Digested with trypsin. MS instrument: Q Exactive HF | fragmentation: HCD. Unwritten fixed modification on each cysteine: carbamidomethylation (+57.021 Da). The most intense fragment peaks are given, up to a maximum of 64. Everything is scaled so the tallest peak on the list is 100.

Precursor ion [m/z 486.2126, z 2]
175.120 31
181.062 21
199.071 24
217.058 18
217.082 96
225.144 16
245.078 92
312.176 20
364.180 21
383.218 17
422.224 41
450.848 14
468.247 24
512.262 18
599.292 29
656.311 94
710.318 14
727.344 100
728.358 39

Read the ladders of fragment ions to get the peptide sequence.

At charge 2+, a precursor m/z of 486.2126 gives a neutral mass of 970.411 Da.

For the y series, read from the C-terminus and start from water plus a proton (19.018):
y1 175.120: +156.102 = R
y2 312.176: +137.056 = H
y3 383.218: +71.042 = A
y4 512.262: +129.044 = E
y5 599.292: +87.030 = S
y6 656.311: +57.019 = G
y7 727.344: +71.033 = A
Last y -> MH+ (whole peptide): 244.07 = a mass that would fit D + E, or M(+15.99) + P

The steps fix <244.07>AGSEAHR, where a mass stands for residues that they leave open.

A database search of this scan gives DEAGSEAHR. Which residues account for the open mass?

244.07: DE, 244.070 by calculation
The peptide's calculated mass is 970.410 Da.

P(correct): 99%
What each peak is: y1 175.12, y2 312.18, y3 383.22, y4 512.26, y5 599.29, y6 656.31, y7 727.34, y7 2+ 364.18, b2 245.08, y7-NH3 710.32, a2 217.08